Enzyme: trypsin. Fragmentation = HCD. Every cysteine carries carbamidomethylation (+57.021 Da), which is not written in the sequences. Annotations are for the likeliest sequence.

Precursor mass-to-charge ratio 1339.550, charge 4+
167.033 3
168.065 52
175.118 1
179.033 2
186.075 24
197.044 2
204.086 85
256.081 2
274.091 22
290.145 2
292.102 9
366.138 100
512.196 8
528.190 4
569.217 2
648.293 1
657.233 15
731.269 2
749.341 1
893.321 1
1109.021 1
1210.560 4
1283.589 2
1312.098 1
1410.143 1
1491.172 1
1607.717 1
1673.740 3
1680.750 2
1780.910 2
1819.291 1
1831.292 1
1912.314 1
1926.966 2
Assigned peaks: none
Candidates: unassigned
Neutral mass: 5354.171 Da